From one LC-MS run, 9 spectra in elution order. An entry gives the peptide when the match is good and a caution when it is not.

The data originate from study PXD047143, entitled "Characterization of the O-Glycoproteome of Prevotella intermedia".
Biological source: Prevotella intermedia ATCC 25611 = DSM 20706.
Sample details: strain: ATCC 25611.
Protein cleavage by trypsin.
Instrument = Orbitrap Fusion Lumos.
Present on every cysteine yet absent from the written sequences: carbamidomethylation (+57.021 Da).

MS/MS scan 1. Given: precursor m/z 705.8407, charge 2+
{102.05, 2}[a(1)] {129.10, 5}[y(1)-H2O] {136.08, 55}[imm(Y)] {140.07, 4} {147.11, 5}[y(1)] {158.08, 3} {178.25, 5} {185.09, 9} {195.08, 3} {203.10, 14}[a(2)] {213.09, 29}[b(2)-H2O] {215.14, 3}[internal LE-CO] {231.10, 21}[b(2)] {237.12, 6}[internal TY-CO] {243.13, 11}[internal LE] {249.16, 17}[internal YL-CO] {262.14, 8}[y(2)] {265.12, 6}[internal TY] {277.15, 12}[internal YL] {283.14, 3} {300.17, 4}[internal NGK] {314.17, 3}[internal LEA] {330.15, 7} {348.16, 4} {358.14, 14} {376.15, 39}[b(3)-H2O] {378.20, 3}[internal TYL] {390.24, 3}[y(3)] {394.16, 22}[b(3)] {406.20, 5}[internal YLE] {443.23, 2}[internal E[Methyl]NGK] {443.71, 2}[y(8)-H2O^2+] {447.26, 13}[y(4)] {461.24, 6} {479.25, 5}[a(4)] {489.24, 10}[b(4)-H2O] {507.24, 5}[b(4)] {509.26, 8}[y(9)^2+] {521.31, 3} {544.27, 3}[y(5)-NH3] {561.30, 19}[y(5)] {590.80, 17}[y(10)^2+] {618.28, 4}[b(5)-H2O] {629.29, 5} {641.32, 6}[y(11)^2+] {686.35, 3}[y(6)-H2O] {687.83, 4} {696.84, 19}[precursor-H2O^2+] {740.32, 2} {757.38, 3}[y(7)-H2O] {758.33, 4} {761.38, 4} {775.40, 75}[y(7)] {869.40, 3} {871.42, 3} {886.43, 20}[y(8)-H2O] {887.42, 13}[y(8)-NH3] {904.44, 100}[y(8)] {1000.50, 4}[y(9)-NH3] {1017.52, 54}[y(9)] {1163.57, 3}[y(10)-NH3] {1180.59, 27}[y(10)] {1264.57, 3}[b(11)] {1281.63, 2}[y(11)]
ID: ETYLEAE[Methyl]NGKDK (prob. 0.90)

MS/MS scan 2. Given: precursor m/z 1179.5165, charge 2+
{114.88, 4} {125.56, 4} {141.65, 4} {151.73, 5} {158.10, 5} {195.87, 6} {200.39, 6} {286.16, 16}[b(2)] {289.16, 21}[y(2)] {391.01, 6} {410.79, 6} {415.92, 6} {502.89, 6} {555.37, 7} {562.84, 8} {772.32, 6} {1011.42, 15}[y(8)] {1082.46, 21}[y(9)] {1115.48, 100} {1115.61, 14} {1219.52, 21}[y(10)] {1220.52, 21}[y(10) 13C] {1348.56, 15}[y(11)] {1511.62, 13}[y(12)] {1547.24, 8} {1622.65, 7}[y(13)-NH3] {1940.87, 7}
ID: VWFTGQQYEHATTM[Dioxidation]NQDNR (prob. 0.35)

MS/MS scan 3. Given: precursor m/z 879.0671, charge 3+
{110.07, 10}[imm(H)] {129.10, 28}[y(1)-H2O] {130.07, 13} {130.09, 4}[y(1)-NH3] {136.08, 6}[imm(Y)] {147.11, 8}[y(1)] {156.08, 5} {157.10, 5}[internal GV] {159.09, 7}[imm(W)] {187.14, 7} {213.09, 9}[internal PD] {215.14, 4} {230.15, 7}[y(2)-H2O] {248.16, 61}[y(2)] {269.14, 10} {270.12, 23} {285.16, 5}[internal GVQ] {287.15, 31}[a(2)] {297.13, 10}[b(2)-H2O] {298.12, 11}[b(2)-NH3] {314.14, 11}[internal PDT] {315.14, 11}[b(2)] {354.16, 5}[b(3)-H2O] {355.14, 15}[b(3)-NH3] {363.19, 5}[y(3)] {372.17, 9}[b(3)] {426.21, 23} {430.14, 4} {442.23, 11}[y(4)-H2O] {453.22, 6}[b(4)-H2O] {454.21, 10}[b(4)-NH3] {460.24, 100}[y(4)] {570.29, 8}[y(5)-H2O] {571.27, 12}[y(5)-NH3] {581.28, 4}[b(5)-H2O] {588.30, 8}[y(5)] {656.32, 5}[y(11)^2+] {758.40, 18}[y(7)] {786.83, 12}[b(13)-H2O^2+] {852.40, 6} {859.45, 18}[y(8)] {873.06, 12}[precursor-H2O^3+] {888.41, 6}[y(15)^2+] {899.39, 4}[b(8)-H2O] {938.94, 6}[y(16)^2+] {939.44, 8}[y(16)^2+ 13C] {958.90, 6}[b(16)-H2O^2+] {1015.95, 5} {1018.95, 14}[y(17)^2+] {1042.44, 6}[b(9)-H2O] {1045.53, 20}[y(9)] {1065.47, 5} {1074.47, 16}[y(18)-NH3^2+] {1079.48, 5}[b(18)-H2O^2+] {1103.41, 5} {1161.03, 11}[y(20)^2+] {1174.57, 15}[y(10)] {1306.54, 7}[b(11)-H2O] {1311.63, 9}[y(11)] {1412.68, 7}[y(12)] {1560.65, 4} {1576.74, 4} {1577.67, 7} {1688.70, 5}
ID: QWGVQCTGE[Methyl]YTHEWTGLQPDTK (prob. 0.90)

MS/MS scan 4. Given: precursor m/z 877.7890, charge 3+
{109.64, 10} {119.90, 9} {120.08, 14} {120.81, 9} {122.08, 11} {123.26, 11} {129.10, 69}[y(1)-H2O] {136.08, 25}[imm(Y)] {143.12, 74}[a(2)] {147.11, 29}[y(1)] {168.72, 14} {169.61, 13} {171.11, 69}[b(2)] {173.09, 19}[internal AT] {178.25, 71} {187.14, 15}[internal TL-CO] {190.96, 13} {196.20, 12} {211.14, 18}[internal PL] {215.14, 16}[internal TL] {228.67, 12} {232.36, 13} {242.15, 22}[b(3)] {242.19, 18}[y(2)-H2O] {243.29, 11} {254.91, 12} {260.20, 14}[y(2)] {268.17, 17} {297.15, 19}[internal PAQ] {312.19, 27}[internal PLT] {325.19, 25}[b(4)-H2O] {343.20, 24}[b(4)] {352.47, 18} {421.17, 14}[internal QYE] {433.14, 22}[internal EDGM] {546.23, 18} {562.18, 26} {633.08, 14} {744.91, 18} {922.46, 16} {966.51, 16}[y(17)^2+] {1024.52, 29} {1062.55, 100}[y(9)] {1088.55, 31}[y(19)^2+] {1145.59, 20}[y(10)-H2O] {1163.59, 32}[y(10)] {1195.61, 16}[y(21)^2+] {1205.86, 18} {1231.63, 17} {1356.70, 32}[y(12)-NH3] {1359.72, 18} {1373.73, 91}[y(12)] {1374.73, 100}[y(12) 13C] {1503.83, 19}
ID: GLATLEDGMEIKPLTPAQYEE[Methyl]ALK (prob. 0.20); alternatively GLATLEDGMEIKPLTPAQYE[Methyl]EALK (prob. 0.20)

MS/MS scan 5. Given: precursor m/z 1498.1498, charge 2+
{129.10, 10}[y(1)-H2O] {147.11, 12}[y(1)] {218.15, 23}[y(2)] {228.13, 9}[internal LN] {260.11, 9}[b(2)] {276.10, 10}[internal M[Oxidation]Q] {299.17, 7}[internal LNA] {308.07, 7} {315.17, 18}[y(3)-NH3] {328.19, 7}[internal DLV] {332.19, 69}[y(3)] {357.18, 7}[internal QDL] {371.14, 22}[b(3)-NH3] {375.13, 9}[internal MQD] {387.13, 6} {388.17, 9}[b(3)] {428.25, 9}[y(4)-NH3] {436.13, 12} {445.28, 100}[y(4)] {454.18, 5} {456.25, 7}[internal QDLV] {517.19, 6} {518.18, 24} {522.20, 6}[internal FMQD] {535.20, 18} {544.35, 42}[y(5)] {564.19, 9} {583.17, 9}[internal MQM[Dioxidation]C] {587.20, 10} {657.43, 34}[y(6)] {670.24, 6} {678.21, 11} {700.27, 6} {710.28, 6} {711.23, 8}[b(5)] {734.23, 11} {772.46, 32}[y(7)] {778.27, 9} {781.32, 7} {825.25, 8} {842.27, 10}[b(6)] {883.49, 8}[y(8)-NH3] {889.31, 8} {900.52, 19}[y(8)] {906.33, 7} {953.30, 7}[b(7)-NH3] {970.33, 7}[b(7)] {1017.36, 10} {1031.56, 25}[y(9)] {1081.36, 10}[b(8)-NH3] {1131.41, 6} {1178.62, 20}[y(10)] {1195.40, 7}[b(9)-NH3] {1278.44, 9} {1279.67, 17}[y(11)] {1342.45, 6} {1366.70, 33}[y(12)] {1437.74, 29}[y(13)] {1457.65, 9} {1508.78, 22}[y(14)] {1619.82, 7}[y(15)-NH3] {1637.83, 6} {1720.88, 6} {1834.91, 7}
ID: QMQM[Dioxidation]CMQQNM[Oxidation]QAASTFMQDLVLNAK (prob. 0.85)

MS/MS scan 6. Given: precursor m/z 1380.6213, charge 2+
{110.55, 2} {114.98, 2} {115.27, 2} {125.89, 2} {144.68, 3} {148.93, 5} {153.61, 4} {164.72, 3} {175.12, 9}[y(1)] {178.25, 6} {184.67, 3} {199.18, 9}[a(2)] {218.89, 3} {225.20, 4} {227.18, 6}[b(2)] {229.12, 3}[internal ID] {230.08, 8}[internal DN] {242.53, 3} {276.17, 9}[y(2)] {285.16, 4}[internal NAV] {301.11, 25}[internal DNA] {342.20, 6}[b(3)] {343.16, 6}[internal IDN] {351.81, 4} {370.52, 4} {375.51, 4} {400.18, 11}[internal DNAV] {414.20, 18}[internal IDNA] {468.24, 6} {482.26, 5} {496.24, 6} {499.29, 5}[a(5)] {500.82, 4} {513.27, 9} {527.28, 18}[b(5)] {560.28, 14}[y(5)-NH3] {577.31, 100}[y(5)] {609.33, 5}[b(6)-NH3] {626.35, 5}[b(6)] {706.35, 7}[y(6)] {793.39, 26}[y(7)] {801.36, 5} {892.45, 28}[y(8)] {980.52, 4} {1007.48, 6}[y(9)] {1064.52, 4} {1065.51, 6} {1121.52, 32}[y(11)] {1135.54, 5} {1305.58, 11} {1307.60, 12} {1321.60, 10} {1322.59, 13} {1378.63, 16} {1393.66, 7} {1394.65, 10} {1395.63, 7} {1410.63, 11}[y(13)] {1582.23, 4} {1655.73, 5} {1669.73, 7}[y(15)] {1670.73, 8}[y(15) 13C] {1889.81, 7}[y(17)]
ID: IIDNAVMNGYCVAW[Dioxidation]GGDVSEPGFTR (prob. 0.35)

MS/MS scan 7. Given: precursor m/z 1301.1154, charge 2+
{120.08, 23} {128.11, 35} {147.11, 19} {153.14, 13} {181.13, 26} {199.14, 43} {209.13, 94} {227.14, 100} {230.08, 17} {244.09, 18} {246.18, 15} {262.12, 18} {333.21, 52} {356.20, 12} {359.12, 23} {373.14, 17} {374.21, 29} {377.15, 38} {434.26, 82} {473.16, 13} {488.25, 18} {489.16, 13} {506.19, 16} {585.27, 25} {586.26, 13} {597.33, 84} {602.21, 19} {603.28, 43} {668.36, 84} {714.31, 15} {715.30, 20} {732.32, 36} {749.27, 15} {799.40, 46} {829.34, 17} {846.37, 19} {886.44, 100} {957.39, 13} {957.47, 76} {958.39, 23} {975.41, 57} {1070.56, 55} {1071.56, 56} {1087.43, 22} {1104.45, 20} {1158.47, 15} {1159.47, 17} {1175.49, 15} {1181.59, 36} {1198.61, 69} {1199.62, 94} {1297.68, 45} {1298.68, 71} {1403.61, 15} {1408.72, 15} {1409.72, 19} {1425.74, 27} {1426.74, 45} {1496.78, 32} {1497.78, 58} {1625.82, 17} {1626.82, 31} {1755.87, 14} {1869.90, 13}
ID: no confident match

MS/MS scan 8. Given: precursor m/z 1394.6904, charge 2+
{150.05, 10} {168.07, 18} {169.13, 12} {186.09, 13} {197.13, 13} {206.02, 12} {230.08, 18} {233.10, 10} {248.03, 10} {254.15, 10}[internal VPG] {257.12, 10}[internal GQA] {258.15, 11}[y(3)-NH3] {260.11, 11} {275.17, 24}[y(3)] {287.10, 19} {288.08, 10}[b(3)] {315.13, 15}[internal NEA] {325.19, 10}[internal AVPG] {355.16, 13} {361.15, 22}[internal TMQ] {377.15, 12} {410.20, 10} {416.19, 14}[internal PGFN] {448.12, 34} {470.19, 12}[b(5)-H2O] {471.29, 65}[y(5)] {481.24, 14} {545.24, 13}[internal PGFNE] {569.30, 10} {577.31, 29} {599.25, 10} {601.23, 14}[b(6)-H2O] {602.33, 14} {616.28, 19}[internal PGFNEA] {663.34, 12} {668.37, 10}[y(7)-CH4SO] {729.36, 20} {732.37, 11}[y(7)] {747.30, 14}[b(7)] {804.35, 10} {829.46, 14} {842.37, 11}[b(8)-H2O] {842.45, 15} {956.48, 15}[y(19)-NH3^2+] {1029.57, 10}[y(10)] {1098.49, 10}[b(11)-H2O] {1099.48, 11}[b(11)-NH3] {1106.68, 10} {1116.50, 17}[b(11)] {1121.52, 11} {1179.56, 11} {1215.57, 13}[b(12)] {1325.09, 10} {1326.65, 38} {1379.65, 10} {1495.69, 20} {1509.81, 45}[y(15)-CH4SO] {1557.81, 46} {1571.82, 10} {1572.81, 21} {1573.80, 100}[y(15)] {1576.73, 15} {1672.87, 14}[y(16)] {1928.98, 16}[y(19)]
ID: N[Deamidated]DGVTMQIGQAVPGFNEALLNM[Oxidation]PVGAK (prob. 0.40); alternatively NDGVTMQ[Deamidated]IGQAVP[Oxidation]GFNEALLNMPVGAK (prob. 0.25); alternatively NDGVTMQ[Deamidated]IGQAVPGFNEALLNM[Oxidation]PVGAK (prob. 0.20)

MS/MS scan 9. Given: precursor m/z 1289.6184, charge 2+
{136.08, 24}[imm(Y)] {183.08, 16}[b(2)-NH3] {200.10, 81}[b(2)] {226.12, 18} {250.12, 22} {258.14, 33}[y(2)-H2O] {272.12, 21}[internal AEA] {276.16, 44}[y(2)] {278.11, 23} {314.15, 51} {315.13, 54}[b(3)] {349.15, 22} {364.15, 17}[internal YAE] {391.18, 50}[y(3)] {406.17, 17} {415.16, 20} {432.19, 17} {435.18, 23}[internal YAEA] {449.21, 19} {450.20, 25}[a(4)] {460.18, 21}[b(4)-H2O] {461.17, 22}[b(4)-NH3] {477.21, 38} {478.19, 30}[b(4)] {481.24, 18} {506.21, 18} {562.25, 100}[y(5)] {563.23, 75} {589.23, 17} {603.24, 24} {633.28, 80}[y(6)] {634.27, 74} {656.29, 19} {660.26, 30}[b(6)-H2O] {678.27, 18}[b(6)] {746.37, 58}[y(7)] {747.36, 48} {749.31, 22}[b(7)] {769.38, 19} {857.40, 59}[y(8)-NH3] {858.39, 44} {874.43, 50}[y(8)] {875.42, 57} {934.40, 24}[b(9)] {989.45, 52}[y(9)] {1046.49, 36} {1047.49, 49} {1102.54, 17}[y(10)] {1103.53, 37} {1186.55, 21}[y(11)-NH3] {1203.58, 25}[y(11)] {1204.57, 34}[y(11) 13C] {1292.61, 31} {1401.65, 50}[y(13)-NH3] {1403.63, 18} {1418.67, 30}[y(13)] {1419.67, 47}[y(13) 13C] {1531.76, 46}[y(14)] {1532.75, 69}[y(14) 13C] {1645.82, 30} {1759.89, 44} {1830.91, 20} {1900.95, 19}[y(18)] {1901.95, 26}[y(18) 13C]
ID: AQN[Deamidated]YAEAANLLQSTLDQLAGNDEK (prob. 0.80); alternatively AQNYAEAAN[Deamidated]LLQSTLDQLAGNDEK (prob. 0.10)